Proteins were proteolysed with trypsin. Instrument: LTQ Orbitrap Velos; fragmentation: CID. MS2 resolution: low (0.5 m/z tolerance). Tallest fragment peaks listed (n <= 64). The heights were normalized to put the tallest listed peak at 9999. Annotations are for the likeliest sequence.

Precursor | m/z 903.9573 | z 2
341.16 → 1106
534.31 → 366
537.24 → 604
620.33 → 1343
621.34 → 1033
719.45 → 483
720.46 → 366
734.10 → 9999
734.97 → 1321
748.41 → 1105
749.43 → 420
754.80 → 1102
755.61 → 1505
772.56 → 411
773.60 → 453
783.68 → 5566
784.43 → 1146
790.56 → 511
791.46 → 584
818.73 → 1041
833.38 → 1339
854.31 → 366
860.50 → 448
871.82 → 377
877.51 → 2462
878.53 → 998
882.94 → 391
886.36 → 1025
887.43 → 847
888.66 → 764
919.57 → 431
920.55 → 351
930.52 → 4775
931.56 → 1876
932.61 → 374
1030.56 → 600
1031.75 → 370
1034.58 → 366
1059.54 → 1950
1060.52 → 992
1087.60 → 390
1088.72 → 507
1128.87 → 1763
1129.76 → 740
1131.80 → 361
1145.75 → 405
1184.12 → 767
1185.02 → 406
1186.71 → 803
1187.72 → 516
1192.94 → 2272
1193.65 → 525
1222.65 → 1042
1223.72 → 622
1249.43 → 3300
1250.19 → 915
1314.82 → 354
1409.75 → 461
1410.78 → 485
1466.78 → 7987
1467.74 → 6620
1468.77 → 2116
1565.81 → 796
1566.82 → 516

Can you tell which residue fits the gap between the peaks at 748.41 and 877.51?
Delta = 129.10; match: glutamate (E) (residue mass 129.04).

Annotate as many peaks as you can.
b3 at 341.16; y4 at 534.31; y12 2+ at 734.10; b6 at 748.41; b6 iso1 at 749.43; y13 2+ at 783.68; y7 at 833.38; b7-NH3 at 860.50; b7 at 877.51; b7 iso1 at 878.53; y8 at 930.52; y8 iso1 at 931.56; y9 at 1059.54; y9 iso1 at 1060.52; y10 at 1222.65; y10 iso1 at 1223.72; y12 at 1466.78; y12 iso1 at 1467.74; y13 at 1565.81; y13 iso1 at 1566.82

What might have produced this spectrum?
- LQVPFYEPGLEEMVR - 0.99

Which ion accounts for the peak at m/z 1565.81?
The ion y13 gives the peak at m/z 1565.81; it corresponds to the last 13 residues (VPFYEPGLEEMVR), charge 1+.

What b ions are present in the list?
b3, b6 and b7.